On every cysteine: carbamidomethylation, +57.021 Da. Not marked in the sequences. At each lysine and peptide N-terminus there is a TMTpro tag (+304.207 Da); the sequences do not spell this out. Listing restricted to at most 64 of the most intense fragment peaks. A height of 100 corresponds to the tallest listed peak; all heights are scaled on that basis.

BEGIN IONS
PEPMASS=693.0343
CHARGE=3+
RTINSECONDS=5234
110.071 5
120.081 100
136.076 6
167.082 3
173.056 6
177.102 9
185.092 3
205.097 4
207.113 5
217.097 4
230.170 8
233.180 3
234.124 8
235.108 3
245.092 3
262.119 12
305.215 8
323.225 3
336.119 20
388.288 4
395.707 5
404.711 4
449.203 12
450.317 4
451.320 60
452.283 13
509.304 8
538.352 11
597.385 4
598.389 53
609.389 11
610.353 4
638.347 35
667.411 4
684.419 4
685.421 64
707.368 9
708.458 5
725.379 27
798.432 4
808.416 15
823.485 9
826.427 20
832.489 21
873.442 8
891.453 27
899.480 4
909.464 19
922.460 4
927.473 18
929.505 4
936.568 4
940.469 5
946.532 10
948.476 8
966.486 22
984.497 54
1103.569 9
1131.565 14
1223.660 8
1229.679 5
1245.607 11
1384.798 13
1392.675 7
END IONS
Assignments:
  120.081 imm. F
  177.102 internal-GF-CO
  205.097 internal-GF
  207.113 internal-FS-CO
  217.097 internal-FS-H2O
  234.124 internal-FN-CO
  235.108 internal-FS
  262.119 internal-FN
  305.215 tag ion
  451.320 y1
  452.283 b1
  509.304 b2
  598.389 y2
  610.353 a3
  638.347 b3
  667.411 y3-H2O
  685.421 y3
  707.368 b4-H2O
  725.379 b4
  798.432 a5
  808.416 b5-H2O
  826.427 b5
  832.489 y4
  899.480 a6
  909.464 b6-H2O
  927.473 b6
  929.505 y5-NH3
  946.532 y5
  966.486 b7-H2O
  984.497 b7
  1103.569 a8
  1131.565 b8
  1245.607 b9
  1392.675 b10
Suggested sequence: FGESTTGFNFSFK
Estimated confidence: high
Other contenders: none found
Mass error: -0.1 ppm
Cleavages seen: 12 of 12
Taxon: Rattus norvegicus
Precursor neutral mass: 2076.081 Da

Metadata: Organism: Rattus norvegicus. Recorded for this sample: material: hippocampus; time: young adult (8 weeks old at start); tmt mix: ethanol gavage and water gavage rats; fraction: 16. Proteolysis was carried out with trypsin. The mass spectrometer was Q Exactive HF.